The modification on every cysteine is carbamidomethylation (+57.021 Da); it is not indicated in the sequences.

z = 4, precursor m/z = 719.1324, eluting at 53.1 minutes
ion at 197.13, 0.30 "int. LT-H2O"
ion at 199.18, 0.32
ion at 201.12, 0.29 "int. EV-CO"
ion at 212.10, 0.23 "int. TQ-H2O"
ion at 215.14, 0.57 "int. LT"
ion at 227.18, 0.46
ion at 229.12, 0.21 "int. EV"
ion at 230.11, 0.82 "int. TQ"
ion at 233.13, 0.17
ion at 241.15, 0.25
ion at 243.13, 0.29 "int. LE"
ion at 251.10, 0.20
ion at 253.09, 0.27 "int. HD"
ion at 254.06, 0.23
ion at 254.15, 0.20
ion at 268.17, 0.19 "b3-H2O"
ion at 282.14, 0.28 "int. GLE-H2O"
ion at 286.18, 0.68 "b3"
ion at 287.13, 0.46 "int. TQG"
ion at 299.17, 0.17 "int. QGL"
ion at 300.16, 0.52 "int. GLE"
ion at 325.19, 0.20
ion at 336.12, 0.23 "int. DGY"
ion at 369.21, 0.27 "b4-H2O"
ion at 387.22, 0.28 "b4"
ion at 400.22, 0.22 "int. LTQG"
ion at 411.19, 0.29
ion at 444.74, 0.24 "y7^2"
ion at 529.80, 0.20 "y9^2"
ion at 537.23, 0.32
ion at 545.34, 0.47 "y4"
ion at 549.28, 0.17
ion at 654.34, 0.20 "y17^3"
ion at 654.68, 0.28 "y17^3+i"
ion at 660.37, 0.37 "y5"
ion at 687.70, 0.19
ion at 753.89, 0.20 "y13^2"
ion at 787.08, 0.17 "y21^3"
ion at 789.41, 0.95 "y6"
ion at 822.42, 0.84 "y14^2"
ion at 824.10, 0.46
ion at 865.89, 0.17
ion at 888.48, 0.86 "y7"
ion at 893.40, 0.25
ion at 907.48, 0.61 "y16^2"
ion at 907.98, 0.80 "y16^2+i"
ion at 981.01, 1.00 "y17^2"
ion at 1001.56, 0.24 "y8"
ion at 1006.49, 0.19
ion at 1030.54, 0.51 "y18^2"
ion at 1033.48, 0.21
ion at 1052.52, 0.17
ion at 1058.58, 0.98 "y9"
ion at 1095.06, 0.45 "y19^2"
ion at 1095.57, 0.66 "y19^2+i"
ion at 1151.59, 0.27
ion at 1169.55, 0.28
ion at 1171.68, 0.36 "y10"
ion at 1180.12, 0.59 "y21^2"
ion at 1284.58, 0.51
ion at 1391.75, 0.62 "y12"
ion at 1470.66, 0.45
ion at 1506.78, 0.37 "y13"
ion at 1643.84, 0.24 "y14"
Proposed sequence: TALTQGLEVFGIHDGYLGLVEDRIEK
Assignment confidence: very high
Mods: none; Mass error: +1.2 ppm; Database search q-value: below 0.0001; Species: Aliivibrio salmonicida; Precursor neutral mass: 2872.500 Da; Order not shown by the fragments: T1-L3, G6-L7, G11-I12, G15-Y16, R23-K26

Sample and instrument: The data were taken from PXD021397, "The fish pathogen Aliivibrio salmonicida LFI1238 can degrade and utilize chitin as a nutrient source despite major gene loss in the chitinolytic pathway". Organism(s): Aliivibrio salmonicida LFI1238. Sample details: strain: LFI1238; medium: minimal medium with 1% beta-chitin as sole carbon source; time: mid-exponential phase. Protease: trypsin. Note that the data were acquired on Q Exactive with HCD fragmentation.